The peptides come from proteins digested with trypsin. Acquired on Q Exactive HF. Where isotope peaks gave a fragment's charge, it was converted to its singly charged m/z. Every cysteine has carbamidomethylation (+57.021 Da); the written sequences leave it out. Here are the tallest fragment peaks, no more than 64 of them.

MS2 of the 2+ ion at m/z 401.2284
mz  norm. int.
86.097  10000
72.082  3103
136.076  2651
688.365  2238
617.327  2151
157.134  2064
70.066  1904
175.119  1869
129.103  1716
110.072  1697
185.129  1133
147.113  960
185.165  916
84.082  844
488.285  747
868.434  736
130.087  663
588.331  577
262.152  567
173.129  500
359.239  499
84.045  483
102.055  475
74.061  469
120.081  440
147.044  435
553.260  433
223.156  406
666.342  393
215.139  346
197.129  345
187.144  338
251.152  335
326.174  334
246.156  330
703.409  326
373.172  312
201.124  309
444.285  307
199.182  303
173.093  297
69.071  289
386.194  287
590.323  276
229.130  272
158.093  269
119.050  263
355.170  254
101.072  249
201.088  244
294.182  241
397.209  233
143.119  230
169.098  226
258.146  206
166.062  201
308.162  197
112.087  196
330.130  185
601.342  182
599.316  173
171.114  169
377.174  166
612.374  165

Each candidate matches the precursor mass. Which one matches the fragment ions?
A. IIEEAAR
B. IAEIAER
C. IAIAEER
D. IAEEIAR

Answer D: IAEEIAR. Count of matched b and y ions: 3 for A, 5 for B, 4 for C and 7 for D.

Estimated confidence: probable
Annotation:
m/z 84.045: immonium E-H2O
m/z 86.097: immonium L/I
m/z 102.055: immonium E
m/z 112.087: immonium R-NH3
m/z 157.134: a2
m/z 158.093: y1-NH3
m/z 173.093: internal AE-CO
m/z 175.119: y1
m/z 185.129: b2
m/z 201.088: internal AE
m/z 229.130: y2-NH3
m/z 246.156: y2
m/z 330.130: internal AEE
m/z 359.239: y3
m/z 488.285: y4
m/z 599.316: y5-H2O
m/z 617.327: y5
m/z 688.365: y6